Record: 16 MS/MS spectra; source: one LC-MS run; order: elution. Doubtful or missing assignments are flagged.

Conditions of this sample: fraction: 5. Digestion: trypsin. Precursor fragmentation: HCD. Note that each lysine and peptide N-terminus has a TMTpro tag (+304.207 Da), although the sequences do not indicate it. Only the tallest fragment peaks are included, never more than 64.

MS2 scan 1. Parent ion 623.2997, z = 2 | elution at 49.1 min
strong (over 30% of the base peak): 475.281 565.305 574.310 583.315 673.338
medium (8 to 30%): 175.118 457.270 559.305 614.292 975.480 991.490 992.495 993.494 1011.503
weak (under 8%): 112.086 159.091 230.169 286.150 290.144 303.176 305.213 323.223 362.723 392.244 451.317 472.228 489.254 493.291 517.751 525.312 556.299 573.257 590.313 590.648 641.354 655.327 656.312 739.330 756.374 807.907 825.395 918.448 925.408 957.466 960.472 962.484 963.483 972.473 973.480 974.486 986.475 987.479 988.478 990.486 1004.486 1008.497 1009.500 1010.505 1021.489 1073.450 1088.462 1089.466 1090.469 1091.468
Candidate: ST[+79.9663]PSWQR
Confidence in the match: 99%
Precursor error: -2.2 ppm; Share of listed intensity explained: 47%; Neutral mass: 1244.585 Da
Peak assignments: 175.12 [y1]; 303.18 [y2]; 489.25 [y3]; 673.34 [y5]; 392.24 [b1]; 573.26 [b2]; 286.15 [y2-NH3]; 472.23 [y3-NH3]; 655.33 [y5-H2O]; 656.31 [y5-NH3]; 756.37 [y6-H3PO4]; 475.28 [b2-H3PO4]; 739.33 [b4-H2O]; 925.41 [b5-H2O]; 574.31 [precursor-H3PO4²⁺]; 614.29 [precursor-H2O²⁺]; 112.09 [immonium R-NH3]; 159.09 [immonium W]; 305.21 [cleaved tag]

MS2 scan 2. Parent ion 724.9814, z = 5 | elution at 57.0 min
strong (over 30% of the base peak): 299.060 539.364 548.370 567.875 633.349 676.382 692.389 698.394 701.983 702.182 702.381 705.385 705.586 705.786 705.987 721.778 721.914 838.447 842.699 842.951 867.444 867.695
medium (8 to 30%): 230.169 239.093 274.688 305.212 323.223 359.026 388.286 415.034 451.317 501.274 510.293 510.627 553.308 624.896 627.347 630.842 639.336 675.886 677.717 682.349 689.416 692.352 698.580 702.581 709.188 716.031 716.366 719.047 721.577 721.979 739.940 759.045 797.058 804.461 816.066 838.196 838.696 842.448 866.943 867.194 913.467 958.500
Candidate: RPPKGEEGS[+79.9663]EEEETENGPKPK
Confidence in the match: 60%
Neutral mass: 3619.871 Da
Peak assignments: 451.32 [y1]; 548.37 [y2]; 274.69 [y2²⁺]; 539.36 [y4²⁺]; 567.88 [y5²⁺]; 624.90 [y6²⁺]; 689.42 [y7²⁺]; 739.94 [y8²⁺]; 804.46 [y9²⁺]; 721.91 [b8-NH3²⁺]; 958.50 [b12-H3PO4²⁺]; 705.39 [precursor-H3PO4⁵⁺]; 721.58 [precursor-NH3⁵⁺]; 305.21 [cleaved tag]; 705.59 [precursor-H3PO4⁵⁺ isotope]; 705.79 [precursor-H3PO4⁵⁺ 2nd isotope]; 705.99 [precursor-H3PO4⁵⁺ 3rd isotope]; 721.78 [precursor-NH3⁵⁺ isotope]; 721.98 [precursor-NH3⁵⁺ 2nd isotope]

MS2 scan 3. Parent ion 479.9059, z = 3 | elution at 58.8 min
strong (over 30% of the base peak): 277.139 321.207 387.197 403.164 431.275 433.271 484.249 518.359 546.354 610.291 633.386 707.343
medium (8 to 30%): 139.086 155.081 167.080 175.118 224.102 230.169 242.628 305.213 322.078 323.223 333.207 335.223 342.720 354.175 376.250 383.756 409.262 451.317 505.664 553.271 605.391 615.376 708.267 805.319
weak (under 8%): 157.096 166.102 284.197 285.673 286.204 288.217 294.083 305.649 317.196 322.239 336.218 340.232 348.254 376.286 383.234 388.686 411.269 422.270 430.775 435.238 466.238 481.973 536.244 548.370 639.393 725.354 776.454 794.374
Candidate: AGLSPGS[+79.9663]PPDR
Confidence in the match: 99%
Precursor error: -1.9 ppm; Share of listed intensity explained: 66%; Neutral mass: 1436.696 Da
Peak assignments: 175.12 [y1]; 387.20 [y3]; 484.25 [y4]; 242.63 [y4²⁺]; 708.27 [y6]; 805.32 [y7]; 403.16 [y7²⁺]; 376.25 [b1]; 433.27 [b2]; 546.35 [b3]; 633.39 [b4]; 466.24 [y4-H2O]; 553.27 [y5-H3PO4]; 277.14 [y5-H3PO4²⁺]; 610.29 [y6-H3PO4]; 305.65 [y6-H3PO4²⁺]; 707.34 [y7-H3PO4]; 354.18 [y7-H3PO4²⁺]; 794.37 [y8-H3PO4]; 615.38 [b4-H2O]; 348.25 [a1]; 518.36 [a3]; 605.39 [a4]; 155.08 [int. PG]; 322.08 [int. PGS[+79.9663]]; 305.21 [cleaved tag]

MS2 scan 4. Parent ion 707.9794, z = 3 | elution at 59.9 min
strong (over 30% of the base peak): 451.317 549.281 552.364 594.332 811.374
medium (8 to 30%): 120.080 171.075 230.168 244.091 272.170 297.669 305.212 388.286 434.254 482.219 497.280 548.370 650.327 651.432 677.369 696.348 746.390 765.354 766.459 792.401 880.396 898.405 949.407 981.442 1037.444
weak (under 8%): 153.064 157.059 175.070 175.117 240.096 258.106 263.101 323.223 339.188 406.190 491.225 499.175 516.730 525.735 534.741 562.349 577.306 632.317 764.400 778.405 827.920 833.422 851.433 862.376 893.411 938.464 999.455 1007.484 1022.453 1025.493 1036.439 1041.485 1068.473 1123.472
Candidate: EDFDSTSSSST[+79.9663]PPQPR
Confidence in the match: 95%
Precursor error: -2.8 ppm; Share of listed intensity explained: 61%; Neutral mass: 2120.916 Da
Peak assignments: 175.12 [y1]; 272.17 [y2]; 497.28 [y4]; 594.33 [y5]; 297.67 [y5²⁺]; 862.38 [y7]; 949.41 [y8]; 1036.44 [y9]; 1123.47 [y10]; 434.25 [b1]; 549.28 [b2]; 696.35 [b3]; 811.37 [b4]; 898.41 [b5]; 999.46 [b6]; 577.31 [y5-NH3]; 677.37 [y6-H3PO4]; 339.19 [y6-H3PO4²⁺]; 764.40 [y7-H3PO4]; 851.43 [y8-H3PO4]; 938.46 [y9-H3PO4]; 1025.49 [y10-H3PO4]; 880.40 [b5-H2O]; 981.44 [b6-H2O]; 1068.47 [b7-H2O]; 157.06 [int. SS-H2O]; 175.07 [int. SS]; 263.10 [int. DF]; 120.08 [immonium F]; 305.21 [cleaved tag]; 1037.44 [y9 isotope]

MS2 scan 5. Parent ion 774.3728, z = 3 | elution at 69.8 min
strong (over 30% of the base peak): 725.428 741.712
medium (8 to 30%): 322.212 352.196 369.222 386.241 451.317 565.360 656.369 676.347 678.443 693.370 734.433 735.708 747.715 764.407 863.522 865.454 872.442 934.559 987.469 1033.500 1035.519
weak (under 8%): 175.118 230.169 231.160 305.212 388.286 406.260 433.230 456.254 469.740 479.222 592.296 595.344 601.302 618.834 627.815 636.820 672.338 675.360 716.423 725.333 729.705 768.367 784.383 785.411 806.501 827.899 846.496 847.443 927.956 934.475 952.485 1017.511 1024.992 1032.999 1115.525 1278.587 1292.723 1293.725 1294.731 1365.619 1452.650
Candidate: RLS[+79.9663]QSSYQDSESLSPPR
Confidence in the match: 95%
Precursor error: -2.4 ppm; Share of listed intensity explained: 41%; Neutral mass: 2320.097 Da
Peak assignments: 175.12 [y1]; 369.22 [y3]; 456.25 [y4]; 656.37 [y6]; 785.41 [y7]; 872.44 [y8]; 987.47 [y9]; 1115.53 [y10]; 1278.59 [y11]; 1365.62 [y12]; 1452.65 [y13]; 231.16 [b1²⁺]; 725.33 [b9²⁺]; 352.20 [y3-NH3]; 322.21 [b3-H3PO4²⁺]; 386.24 [b4-H3PO4²⁺]; 469.74 [b5-H2O²⁺]; 618.83 [b8-H3PO4²⁺]; 676.35 [b9-H3PO4²⁺]; 784.38 [b11-H3PO4²⁺]; 827.90 [b12-H3PO4²⁺]; 927.96 [b14-H3PO4²⁺]; 741.71 [precursor-H3PO4³⁺]; 768.37 [precursor-H2O³⁺]; 305.21 [cleaved tag]

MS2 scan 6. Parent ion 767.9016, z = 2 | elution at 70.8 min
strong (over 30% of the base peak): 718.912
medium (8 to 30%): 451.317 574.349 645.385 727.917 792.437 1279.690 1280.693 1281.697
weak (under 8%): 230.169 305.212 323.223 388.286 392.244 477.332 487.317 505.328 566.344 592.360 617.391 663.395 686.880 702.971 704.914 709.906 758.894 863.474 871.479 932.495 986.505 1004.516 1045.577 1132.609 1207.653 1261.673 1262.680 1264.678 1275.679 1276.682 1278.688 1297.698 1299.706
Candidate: LSS[+79.9663]PEADK
Confidence in the match: 95%
Precursor error: -3.3 ppm; Share of listed intensity explained: 52%; Neutral mass: 1533.789 Da
Peak assignments: 451.32 [y1]; 566.34 [y2]; 863.47 [y5]; 505.33 [b2]; 932.50 [y6-H3PO4]; 487.32 [b2-H2O]; 574.35 [b3-H3PO4]; 871.48 [b6-H3PO4]; 986.51 [b7-H3PO4]; 477.33 [a2]; 718.91 [precursor-H3PO4²⁺]; 758.89 [precursor-H2O²⁺]; 305.21 [cleaved tag]

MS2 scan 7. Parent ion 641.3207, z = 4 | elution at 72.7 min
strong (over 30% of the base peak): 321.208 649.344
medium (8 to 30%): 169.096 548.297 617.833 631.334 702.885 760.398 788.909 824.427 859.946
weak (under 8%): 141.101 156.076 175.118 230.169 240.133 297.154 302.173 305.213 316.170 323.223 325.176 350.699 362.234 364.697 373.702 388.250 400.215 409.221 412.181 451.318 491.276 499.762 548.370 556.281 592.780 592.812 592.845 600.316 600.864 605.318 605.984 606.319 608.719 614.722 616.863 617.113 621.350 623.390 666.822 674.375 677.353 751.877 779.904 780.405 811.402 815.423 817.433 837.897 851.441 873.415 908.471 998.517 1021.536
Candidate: GEGTPAAGDGLGRPLGPTPSQS[+79.9663]R
Confidence in the match: 40%
Not ruled out: GEGTPAAGDGLGRPLGPTPS[+79.9663]QSR - 40%; GEGTPAAGDGLGRPLGPT[+79.9663]PSQSR - 20%
The peaks do not settle the modification site.
Neutral mass: 2561.254 Da
Peak assignments (best match): 175.12 [y1]; 666.82 [y12²⁺]; 751.88 [y14²⁺]; 837.90 [y16²⁺]; 873.42 [y17²⁺]; 362.23 [b1]; 491.28 [b2]; 548.30 [b3]; 649.34 [b4]; 817.43 [b6]; 556.28 [y5-H3PO4]; 811.40 [y8-H3PO4]; 1021.54 [y10-H3PO4]; 617.83 [y12-H3PO4²⁺]; 674.38 [y13-H3PO4²⁺]; 702.89 [y14-H3PO4²⁺]; 760.40 [y15-H3PO4²⁺]; 788.91 [y16-H3PO4²⁺]; 824.43 [y17-H3PO4²⁺]; 859.95 [y18-H3PO4²⁺]; 908.47 [y19-H3PO4²⁺]; 631.33 [b4-H2O]; 621.35 [a4]; 141.10 [int. PA-CO]; 169.10 [int. PA]; 240.13 [int. PAA]; 297.15 [int. PAAG]; 412.18 [int. PAAGD]; 305.21 [cleaved tag]

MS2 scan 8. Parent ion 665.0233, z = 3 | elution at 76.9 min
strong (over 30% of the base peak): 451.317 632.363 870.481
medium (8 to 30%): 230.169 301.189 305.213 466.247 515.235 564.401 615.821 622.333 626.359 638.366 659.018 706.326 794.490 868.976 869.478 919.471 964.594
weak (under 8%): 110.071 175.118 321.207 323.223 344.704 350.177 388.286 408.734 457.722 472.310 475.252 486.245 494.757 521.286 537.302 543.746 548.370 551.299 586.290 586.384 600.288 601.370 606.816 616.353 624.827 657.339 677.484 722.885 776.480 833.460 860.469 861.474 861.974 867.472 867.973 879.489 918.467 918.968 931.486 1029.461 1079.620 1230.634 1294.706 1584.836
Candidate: RAS[+79.9663]SQDGLETLK
Confidence in the match: 98%
Precursor error: -2.9 ppm; Share of listed intensity explained: 61%; Neutral mass: 1992.048 Da
Peak assignments: 451.32 [y1]; 564.40 [y2]; 794.49 [y4]; 964.59 [y6]; 1079.62 [y7]; 1294.71 [y9]; 350.18 [b3²⁺]; 457.72 [b5²⁺]; 1029.46 [b6]; 515.24 [b6²⁺]; 543.75 [b7²⁺]; 600.29 [b8²⁺]; 776.48 [y4-H2O]; 601.37 [b3-H3PO4]; 301.19 [b3-H3PO4²⁺]; 344.70 [b4-H3PO4²⁺]; 408.73 [b5-H3PO4²⁺]; 931.49 [b6-H3PO4]; 466.25 [b6-H3PO4²⁺]; 494.76 [b7-H3PO4²⁺]; 551.30 [b8-H3PO4²⁺]; 1230.63 [b9-H3PO4]; 615.82 [b9-H3PO4²⁺]; 706.33 [b10-H2O²⁺]; 722.89 [b11-H3PO4²⁺]; 632.36 [precursor-H3PO4³⁺]; 659.02 [precursor-H2O³⁺]; 305.21 [cleaved tag]

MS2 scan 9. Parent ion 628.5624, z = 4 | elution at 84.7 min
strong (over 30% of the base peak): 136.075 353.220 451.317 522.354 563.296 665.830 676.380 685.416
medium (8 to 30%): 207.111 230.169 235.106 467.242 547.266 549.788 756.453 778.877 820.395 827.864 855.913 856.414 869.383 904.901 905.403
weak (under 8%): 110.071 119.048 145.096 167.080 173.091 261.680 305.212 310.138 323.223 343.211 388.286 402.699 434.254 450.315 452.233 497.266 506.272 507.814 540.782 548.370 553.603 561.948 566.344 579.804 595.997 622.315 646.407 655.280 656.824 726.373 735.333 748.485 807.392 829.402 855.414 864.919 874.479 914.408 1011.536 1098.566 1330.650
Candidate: EEIPTHSYS[+79.9663]PETAYAK
Confidence in the match: 85%
Not ruled out: EEIPTHS[+79.9663]YSPETAYAK - 10%
The peaks do not settle the modification site.
Precursor error: -0.9 ppm; Share of listed intensity explained: 73%; Neutral mass: 2510.220 Da
Peak assignments (best match): 451.32 [y1]; 522.35 [y2]; 261.68 [y2²⁺]; 685.42 [y3]; 343.21 [y3²⁺]; 756.45 [y4]; 434.25 [b1]; 563.30 [b2]; 676.38 [b3]; 874.48 [b5]; 1011.54 [b6]; 506.27 [b6²⁺]; 1098.57 [b7]; 549.79 [b7²⁺]; 827.86 [b11²⁺]; 497.27 [b6-H2O²⁺]; 540.78 [b7-H2O²⁺]; 622.32 [b8-H2O²⁺]; 1330.65 [b9-H3PO4]; 665.83 [b9-H3PO4²⁺]; 778.88 [b11-H3PO4²⁺]; 829.40 [b12-H3PO4²⁺]; 869.38 [b12-H2O²⁺]; 864.92 [b13-H3PO4²⁺]; 904.90 [b13-H2O²⁺]; 145.10 [int. TA-CO]; 173.09 [int. TA]; 207.11 [int. AY-CO]; 235.11 [int. AY]; 110.07 [immonium H]; 136.08 [immonium Y]; 305.21 [cleaved tag]; 905.40 [b13-H2O²⁺ isotope]

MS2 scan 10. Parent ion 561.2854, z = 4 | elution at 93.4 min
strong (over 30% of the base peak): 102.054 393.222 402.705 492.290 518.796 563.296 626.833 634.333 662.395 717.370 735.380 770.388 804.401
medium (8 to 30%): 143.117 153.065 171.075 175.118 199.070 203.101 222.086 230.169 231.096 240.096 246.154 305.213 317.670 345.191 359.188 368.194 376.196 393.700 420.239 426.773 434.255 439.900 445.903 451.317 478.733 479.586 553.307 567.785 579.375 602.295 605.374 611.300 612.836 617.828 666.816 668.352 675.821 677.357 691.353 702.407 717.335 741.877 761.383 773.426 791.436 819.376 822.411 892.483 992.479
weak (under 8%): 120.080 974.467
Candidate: DKS[+79.9663]DSETEGLVFAR
Confidence in the match: 95%
Precursor error: -2.2 ppm; Share of listed intensity explained: 50%; Neutral mass: 2241.112 Da
Peak assignments: 175.12 [y1]; 246.15 [y2]; 393.22 [y3]; 492.29 [y4]; 605.37 [y5]; 662.40 [y6]; 791.44 [y7]; 892.48 [y8]; 420.24 [b1]; 426.77 [b2²⁺]; 567.79 [b4²⁺]; 611.30 [b5²⁺]; 675.82 [b6²⁺]; 819.38 [b9²⁺]; 376.20 [y3-NH3]; 773.43 [y7-H2O]; 518.80 [b4-H3PO4²⁺]; 602.30 [b5-H2O²⁺]; 626.83 [b6-H3PO4²⁺]; 666.82 [b6-H2O²⁺]; 677.36 [b7-H3PO4²⁺]; 717.34 [b7-H2O²⁺]; 741.88 [b8-H3PO4²⁺]; 770.39 [b9-H3PO4²⁺]; 203.10 [int. ET-CO]; 231.10 [int. ET]; 102.05 [immonium E]; 120.08 [immonium F]; 305.21 [cleaved tag]

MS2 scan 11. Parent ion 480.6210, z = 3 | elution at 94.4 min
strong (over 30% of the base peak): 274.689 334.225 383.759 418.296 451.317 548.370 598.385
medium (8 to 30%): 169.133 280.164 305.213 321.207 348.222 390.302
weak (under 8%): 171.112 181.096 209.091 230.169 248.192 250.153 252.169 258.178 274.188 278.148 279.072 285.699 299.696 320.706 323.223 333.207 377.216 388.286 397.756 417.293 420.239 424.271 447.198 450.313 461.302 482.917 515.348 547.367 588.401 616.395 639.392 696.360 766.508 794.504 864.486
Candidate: IPT[+79.9663]PVPK
Confidence in the match: 98%
Precursor error: -2.4 ppm; Share of listed intensity explained: 61%; Neutral mass: 1438.841 Da
Peak assignments: 451.32 [y1]; 548.37 [y2]; 274.69 [y2²⁺]; 418.30 [b1]; 515.35 [b2]; 696.36 [b3]; 598.39 [b3-H3PO4]; 794.50 [b5-H3PO4]; 390.30 [a1]; 279.07 [int. PT[+79.9663]]; 305.21 [cleaved tag]

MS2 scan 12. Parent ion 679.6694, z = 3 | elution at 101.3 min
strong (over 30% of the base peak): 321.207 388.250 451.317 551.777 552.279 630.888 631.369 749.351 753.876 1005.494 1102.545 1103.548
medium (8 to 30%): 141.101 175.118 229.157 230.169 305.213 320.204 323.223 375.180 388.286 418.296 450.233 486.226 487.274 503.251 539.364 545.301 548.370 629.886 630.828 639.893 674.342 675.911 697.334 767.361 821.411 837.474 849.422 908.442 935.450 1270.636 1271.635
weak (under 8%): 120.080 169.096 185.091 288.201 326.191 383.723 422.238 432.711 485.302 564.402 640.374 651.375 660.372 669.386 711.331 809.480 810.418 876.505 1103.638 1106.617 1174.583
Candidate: T[+79.9663]PPSPAPPSFEEQLR
Confidence in the match: 99%
Precursor error: -3.8 ppm; Share of listed intensity explained: 49%; Neutral mass: 2035.986 Da
Peak assignments: 175.12 [y1]; 288.20 [y2]; 545.30 [y4]; 674.34 [y5]; 821.41 [y6]; 908.44 [y7]; 1005.49 [y8]; 503.25 [y8²⁺]; 1102.55 [y9]; 551.78 [y9²⁺]; 1270.64 [y11]; 486.23 [b1]; 767.36 [b4]; 935.45 [b6]; 485.30 [b2-H3PO4]; 669.39 [b4-H3PO4]; 749.35 [b4-H2O]; 837.47 [b6-H3PO4]; 450.23 [int. PPSPA]; 120.08 [immonium F]; 305.21 [cleaved tag]; 552.28 [y9²⁺ isotope]; 1103.55 [y9 isotope]; 1271.64 [y11 isotope]

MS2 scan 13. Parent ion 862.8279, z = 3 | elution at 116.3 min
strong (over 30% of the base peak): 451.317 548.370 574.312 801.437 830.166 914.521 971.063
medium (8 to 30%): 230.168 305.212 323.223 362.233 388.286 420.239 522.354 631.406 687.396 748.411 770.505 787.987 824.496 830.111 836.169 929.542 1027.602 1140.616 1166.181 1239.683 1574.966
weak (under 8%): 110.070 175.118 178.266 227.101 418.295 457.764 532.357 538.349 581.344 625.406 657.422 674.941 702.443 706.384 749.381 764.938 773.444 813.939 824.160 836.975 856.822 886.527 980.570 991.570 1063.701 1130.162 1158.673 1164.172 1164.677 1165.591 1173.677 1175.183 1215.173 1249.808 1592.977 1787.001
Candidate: GPDINLPEVSVKT[+79.9663]PK
Confidence in the match: 99%
Precursor error: -1.3 ppm; Share of listed intensity explained: 64%; Neutral mass: 2585.462 Da
Peak assignments: 451.32 [y1]; 548.37 [y2]; 581.34 [y4²⁺]; 836.98 [y9²⁺]; 362.23 [b1]; 574.31 [b3]; 687.40 [b4]; 801.44 [b5]; 914.52 [b6]; 1140.62 [b8]; 1239.68 [b9]; 929.54 [b12²⁺]; 631.41 [y3-H3PO4]; 1063.70 [y4-H3PO4]; 532.36 [y4-H3PO4²⁺]; 1249.81 [y6-H3PO4]; 625.41 [y6-H3PO4²⁺]; 674.94 [y7-H3PO4²⁺]; 1574.97 [y9-H3PO4]; 787.99 [y9-H3PO4²⁺]; 971.06 [b13-H3PO4²⁺]; 773.44 [a5]; 886.53 [a6]; 830.17 [precursor-H3PO4³⁺]; 856.82 [precursor-H2O³⁺]; 227.10 [int. PE]; 305.21 [cleaved tag]

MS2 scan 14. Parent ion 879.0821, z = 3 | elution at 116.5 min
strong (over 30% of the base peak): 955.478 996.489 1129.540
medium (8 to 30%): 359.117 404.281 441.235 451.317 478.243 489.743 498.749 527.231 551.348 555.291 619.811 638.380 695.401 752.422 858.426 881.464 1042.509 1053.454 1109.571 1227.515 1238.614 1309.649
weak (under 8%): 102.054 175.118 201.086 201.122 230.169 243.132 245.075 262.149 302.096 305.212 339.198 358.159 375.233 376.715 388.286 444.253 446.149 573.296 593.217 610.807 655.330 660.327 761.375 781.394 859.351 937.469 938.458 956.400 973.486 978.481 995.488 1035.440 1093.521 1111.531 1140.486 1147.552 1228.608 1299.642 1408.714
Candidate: VFSGGEDLEAVSSPPTSES[+79.9663]LSR
Confidence in the match: 95%
Precursor error: -5.4 ppm; Share of listed intensity explained: 77%; Neutral mass: 2634.224 Da
Peak assignments: 175.12 [y1]; 262.15 [y2]; 375.23 [y3]; 859.35 [y7]; 956.40 [y8]; 1053.45 [y9]; 527.23 [y9²⁺]; 1140.49 [y10]; 1227.52 [y11]; 404.28 [b1]; 551.35 [b2]; 638.38 [b3]; 695.40 [b4]; 752.42 [b5]; 881.46 [b6]; 996.49 [b7]; 1109.57 [b8]; 1238.61 [b9]; 1309.65 [b10]; 1408.71 [b11]; 444.25 [y4-H3PO4]; 573.30 [y5-H3PO4]; 660.33 [y6-H3PO4]; 761.38 [y7-H3PO4]; 858.43 [y8-H3PO4]; 955.48 [y9-H3PO4]; 1035.44 [y9-H2O]; 478.24 [y9-H3PO4²⁺]; 1042.51 [y10-H3PO4]; 1129.54 [y11-H3PO4]; 1228.61 [y12-H3PO4]; 1299.64 [y13-H3PO4]; 978.48 [b7-H2O]; 201.09 [int. EA]; 201.12 [int. LS]; 243.13 [int. LE]; 245.08 [int. ED]; 302.10 [int. GED]; 358.16 [int. EDL]; 359.12 [int. GGED]; 102.05 [immonium E]; 305.21 [cleaved tag]

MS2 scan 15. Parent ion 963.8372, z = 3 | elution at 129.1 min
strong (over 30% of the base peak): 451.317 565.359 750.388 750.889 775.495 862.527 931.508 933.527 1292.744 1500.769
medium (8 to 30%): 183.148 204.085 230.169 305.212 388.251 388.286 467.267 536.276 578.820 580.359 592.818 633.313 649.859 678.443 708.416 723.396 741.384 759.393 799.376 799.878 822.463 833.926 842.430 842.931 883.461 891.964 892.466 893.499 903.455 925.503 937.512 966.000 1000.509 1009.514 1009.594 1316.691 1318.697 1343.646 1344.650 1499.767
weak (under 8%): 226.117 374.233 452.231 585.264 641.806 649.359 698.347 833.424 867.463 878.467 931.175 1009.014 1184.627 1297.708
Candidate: S[+79.9663]GSDRNPAILSDPSVFSPLNK
Confidence in the match: 70%
Not ruled out: SGS[+79.9663]DRNPAILSDPSVFSPLNK - 30%
The peaks do not settle the modification site.
Neutral mass: 2888.490 Da
Peak assignments (best match): 451.32 [y1]; 565.36 [y2]; 678.44 [y3]; 775.50 [y4]; 388.25 [y4²⁺]; 862.53 [y5]; 1009.59 [y6]; 1292.74 [y9]; 585.26 [b8²⁺]; 641.81 [b9²⁺]; 698.35 [b10²⁺]; 799.38 [b12²⁺]; 633.31 [b4-H3PO4]; 903.46 [b6-H3PO4]; 452.23 [b6-H3PO4²⁺]; 1000.51 [b7-H3PO4]; 536.28 [b8-H3PO4²⁺]; 1184.63 [b9-H3PO4]; 592.82 [b9-H3PO4²⁺]; 1297.71 [b10-H3PO4]; 649.36 [b10-H3PO4²⁺]; 1499.77 [b12-H3PO4]; 750.39 [b12-H3PO4²⁺]; 842.43 [b14-H3PO4²⁺]; 891.96 [b15-H3PO4²⁺]; 1009.01 [b17-H3PO4²⁺]; 931.18 [precursor-H3PO4³⁺]; 305.21 [cleaved tag]; 649.86 [b10-H3PO4²⁺ isotope]; 750.89 [b12-H3PO4²⁺ isotope]; 799.88 [b12²⁺ isotope]; 842.93 [b14-H3PO4²⁺ isotope]; 892.47 [b15-H3PO4²⁺ isotope]; 1009.51 [b17-H3PO4²⁺ isotope]; 1500.77 [b12-H3PO4 isotope]

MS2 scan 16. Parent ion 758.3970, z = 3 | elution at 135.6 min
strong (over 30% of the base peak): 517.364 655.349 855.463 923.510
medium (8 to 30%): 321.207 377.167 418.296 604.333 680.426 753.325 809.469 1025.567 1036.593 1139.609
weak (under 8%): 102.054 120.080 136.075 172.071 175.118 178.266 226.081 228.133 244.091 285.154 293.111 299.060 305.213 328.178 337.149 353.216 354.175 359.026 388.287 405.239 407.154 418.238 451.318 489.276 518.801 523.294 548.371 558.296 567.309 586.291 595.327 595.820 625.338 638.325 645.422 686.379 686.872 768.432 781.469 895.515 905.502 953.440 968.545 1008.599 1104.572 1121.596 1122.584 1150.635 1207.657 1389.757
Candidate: LVYENINGLSIPS[+79.9663]ASGVR
Confidence in the match: 99%
Precursor error: -4.3 ppm; Share of listed intensity explained: 78%; Neutral mass: 2272.169 Da
Peak assignments: 175.12 [y1]; 418.24 [y4]; 489.28 [y5]; 753.33 [y7]; 377.17 [y7²⁺]; 953.44 [y9]; 418.30 [b1]; 517.36 [b2]; 680.43 [b3]; 809.47 [b4]; 923.51 [b5]; 1036.59 [b6]; 1150.64 [b7]; 1207.66 [b8]; 558.30 [y6-H3PO4]; 655.35 [y7-H3PO4]; 328.18 [y7-H3PO4²⁺]; 768.43 [y8-H3PO4]; 855.46 [y9-H3PO4]; 968.55 [y10-H3PO4]; 1025.57 [y11-H3PO4]; 1139.61 [y12-H3PO4]; 905.50 [b5-H2O]; 1389.76 [b10-H2O]; 781.47 [a4]; 895.52 [a5]; 1008.60 [a6]; 172.07 [int. NG]; 226.08 [int. EN-H2O]; 228.13 [int. NI]; 244.09 [int. EN]; 285.15 [int. ING]; 293.11 [int. YE]; 407.15 [int. YEN]; 102.05 [immonium E]; 136.08 [immonium Y]; 305.21 [cleaved tag]